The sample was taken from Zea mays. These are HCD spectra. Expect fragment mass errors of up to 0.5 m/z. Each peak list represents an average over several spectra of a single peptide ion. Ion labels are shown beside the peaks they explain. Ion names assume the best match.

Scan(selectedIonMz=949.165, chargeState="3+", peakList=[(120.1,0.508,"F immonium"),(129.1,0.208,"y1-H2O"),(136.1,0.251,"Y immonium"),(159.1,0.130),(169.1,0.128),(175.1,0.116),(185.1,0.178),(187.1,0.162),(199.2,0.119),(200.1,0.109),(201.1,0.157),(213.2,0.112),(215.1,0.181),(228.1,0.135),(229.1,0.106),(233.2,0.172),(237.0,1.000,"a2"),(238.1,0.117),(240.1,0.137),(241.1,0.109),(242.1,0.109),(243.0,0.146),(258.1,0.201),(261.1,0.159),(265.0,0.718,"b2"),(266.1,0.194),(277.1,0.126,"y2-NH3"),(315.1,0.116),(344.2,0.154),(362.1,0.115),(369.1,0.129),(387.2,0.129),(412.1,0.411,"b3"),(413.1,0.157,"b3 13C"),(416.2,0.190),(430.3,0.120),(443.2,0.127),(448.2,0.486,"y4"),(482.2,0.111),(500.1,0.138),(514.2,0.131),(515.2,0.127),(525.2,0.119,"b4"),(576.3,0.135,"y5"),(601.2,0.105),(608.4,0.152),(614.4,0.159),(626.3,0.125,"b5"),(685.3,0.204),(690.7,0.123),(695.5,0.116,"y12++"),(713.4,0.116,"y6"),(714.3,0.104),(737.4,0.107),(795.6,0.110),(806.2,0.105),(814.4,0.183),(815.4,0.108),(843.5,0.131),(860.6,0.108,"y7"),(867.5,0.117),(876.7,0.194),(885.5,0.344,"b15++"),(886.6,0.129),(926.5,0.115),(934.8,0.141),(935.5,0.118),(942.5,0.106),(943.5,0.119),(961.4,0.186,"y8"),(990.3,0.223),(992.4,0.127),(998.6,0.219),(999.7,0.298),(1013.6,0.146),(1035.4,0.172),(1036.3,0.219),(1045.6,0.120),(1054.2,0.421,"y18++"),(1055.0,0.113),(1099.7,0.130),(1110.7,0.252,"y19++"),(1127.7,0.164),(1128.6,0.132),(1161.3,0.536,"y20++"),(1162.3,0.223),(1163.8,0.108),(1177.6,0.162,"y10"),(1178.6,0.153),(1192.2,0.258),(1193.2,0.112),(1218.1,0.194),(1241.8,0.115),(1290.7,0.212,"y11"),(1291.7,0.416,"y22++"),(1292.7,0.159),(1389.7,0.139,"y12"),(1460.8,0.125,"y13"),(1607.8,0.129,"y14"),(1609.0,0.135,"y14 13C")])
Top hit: TYFLTIEQEIFAVLTDTFHKPGFK, near certain, 98%
Elemental formula: C137H201N29O37
Calculated monoisotopic mass: 2844.4738 Da
Order not fixed by the main ion series: T1-Y2, E7-I10, P21-K24